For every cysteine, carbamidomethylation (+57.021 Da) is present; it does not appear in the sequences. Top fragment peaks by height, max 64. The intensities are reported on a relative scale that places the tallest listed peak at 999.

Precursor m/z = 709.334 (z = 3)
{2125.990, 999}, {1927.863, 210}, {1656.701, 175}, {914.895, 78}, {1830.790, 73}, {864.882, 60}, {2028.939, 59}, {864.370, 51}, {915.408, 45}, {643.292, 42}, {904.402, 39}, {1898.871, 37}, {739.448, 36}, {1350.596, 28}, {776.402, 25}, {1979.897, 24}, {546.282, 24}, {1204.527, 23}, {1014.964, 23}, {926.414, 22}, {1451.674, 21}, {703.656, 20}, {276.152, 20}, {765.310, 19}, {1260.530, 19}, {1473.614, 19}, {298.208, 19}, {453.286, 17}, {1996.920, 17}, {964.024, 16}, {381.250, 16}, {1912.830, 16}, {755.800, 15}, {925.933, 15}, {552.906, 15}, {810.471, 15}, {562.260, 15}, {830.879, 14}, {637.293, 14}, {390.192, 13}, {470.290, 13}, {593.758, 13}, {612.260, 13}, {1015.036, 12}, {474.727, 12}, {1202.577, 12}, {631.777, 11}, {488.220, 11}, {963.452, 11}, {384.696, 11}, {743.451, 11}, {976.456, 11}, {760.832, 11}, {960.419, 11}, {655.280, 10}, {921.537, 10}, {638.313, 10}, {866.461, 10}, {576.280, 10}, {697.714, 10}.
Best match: VVVTAPSPDAPMFVMGVNEK + a calcium ion in place of two protons (+37.947 Da) (site open) [probable, 90%]
From protein: Glyceraldehyde-3-phosphate dehydrogenase, testis-specific (Gapdhs, Q64467)
Location: 222-241
Protein's organism: Mus musculus
Assigned peaks: y2 276.152 | y3 390.192 | y5 546.282 | y7 776.402 | y10²⁺ 576.280 | y15 1656.701 | y16²⁺ 864.370 | y17²⁺ 914.895 | y18 1927.863 | b3 298.208 | b5 470.290 | b9 904.402 | b13 1350.596 | b19 1979.897 | b4-H2O 381.250 | p-NH3³⁺ 703.656 | p 2125.990

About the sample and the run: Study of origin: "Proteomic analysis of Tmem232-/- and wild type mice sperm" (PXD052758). Biological source: Mus musculus. Experimental condition: material: sperm from caudal epididymis; time: 8 weeks old; multiplexed genotypes: Tmem232 knockout and wild type. Digestion protease: trypsin. What were the spectra measured on? timsTOF Pro. The software merged each recognised isotope cluster into one peak at charge 1.